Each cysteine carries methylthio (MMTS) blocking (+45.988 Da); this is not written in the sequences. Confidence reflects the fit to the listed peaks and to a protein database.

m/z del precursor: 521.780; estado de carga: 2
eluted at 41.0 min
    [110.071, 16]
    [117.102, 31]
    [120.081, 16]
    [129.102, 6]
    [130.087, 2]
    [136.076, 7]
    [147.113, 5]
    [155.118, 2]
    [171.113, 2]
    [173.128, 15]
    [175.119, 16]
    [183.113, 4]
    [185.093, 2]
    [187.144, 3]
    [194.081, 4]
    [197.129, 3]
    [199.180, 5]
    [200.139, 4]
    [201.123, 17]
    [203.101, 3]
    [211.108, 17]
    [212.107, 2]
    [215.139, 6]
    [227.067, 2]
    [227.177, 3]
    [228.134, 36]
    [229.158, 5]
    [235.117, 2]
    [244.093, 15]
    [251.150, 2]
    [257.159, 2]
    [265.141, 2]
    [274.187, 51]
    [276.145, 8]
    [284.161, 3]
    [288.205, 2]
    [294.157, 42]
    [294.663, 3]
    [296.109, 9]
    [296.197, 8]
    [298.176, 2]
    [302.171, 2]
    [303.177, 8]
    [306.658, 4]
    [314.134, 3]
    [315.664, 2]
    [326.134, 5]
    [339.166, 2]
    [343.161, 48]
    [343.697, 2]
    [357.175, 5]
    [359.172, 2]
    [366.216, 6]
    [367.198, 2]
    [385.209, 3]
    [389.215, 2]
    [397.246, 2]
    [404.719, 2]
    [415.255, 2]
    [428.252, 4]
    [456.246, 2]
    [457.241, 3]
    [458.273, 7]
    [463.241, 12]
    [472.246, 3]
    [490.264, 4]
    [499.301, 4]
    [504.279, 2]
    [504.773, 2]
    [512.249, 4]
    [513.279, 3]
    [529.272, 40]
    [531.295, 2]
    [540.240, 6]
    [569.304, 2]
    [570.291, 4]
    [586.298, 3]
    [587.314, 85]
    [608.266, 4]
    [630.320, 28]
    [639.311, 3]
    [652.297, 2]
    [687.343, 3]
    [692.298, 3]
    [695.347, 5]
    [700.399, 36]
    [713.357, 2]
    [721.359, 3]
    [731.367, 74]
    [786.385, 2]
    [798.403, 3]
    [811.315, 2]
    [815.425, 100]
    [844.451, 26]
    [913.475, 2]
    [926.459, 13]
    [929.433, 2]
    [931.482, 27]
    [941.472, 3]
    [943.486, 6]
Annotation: y1 at 175.119 | y2 at 274.187 | y3 at 389.215 | y4 at 490.264 | y5 at 587.314 | y6 at 700.399 | y7 at 815.425 | y8 at 943.486 | y8^2+ at 472.246 | b2 at 228.134 | b3 at 343.161 | b4 at 456.246 | y2-NH3 at 257.159 | y5-H2O at 569.304 | y5-NH3 at 570.291 | y7-NH3 at 798.403 | y8-NH3 at 926.459 | y8-H2O^2+ at 463.241 | b2-NH3 at 211.108 | b3-NH3 at 326.134 | a2 at 200.139 | a4 at 428.252 | int(QD) at 244.093 | int(PTD) at 314.134 | int(QDL) at 357.175
Putative peptide: VQDLPTDVR
How sure: confident
PTMs: none; Calculated mass: 1041.5455 Da; Bonds covered: 8 of 8; Protein match: Peroxisomal ATPase PEX6 (Pex6, P54777); Taxon: Rattus norvegicus; Neutral mass: 1041.545 Da; Stretches of unproven order: none

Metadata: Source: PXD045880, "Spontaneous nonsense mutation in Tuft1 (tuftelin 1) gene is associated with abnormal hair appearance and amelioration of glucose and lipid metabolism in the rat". Sample source (organism): Rattus norvegicus. Sample conditions: strain: BXH6 recombinant inbred; material: liver; genotype: Tuft1 nonsense mutant. Proteins were proteolysed with trypsin. MS2 spectra: HCD, acquired on Orbitrap Exploris 480.